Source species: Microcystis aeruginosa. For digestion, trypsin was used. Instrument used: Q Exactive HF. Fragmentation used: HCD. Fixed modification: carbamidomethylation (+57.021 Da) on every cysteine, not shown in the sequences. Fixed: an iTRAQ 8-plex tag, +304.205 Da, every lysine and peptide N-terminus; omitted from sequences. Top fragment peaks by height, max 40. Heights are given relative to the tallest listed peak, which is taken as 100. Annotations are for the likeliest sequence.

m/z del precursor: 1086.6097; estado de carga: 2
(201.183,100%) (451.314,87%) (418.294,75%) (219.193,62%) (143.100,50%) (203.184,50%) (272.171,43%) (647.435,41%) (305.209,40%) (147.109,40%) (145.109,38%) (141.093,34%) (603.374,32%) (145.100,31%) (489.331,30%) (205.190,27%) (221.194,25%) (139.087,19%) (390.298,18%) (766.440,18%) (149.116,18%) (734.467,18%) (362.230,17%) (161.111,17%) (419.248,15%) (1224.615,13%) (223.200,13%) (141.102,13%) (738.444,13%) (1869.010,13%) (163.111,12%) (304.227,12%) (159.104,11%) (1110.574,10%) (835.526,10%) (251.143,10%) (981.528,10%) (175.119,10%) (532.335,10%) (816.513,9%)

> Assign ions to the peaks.
y1: 451.31
y3: 647.44
y4: 734.47
y5: 835.53
b1: 418.29
b2: 489.33
b3: 603.37
b4: 766.44
b6: 981.53
b7: 1110.57
b8: 1224.62
a1: 390.30
a4: 738.44
whole tag: 305.21

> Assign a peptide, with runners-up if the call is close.
IANYSQENLTSPVK (0.99)

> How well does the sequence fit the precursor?
Error 0.0 ppm vs. calculated m/z 1086.6097.

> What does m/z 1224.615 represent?
Identity of m/z 1224.615: b8 - the first 8 residues (IANYSQEN), charge 1+.

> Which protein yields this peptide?
McyC protein (mcyC, B0JPV3), residues 605 to 618.

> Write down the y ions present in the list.
y1, y3, y4 and y5.